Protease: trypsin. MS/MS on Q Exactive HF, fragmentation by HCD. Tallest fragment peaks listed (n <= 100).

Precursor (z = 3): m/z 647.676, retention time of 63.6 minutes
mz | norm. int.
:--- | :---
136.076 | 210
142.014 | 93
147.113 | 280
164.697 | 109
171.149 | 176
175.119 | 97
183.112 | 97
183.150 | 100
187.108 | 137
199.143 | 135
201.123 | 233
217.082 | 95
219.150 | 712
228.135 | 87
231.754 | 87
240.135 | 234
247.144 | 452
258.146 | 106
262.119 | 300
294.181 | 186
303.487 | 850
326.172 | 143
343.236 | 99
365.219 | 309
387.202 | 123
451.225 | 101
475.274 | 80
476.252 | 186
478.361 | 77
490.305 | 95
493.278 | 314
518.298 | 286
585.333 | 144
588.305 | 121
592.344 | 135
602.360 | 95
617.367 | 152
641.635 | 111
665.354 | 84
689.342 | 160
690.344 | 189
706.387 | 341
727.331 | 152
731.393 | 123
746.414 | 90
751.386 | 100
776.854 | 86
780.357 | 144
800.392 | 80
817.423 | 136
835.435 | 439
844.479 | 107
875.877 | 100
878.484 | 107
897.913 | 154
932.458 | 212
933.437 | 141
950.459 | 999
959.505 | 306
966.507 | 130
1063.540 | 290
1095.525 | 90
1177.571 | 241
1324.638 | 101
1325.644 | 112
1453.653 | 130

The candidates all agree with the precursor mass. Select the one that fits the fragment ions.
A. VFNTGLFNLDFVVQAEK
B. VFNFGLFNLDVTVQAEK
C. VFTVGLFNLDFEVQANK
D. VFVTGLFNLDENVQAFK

Best fit: D

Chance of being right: 0.99
Explained peaks: 147.113: y1 | 294.181: y2 | 365.219: y3 | 183.112: y3 2+ | 493.278: y4 | 592.344: y5 | 706.387: y6 | 835.435: y7 | 950.459: y8 | 1063.540: y9 | 1177.571: y10 | 1324.638: y11 | 247.144: b2 | 617.367: b6 | 878.484: b8 | 476.252: y4-NH3 | 817.423: y7-H2O | 932.458: y8-H2O | 933.437: y8-NH3 | 746.414: b7-H2O | 219.150: a2 | 201.123: VT internal | 228.135: NL internal | 240.135: VTG-H2O internal | 258.146: VTG internal | 262.119: FN internal | 1325.644: y11 isotope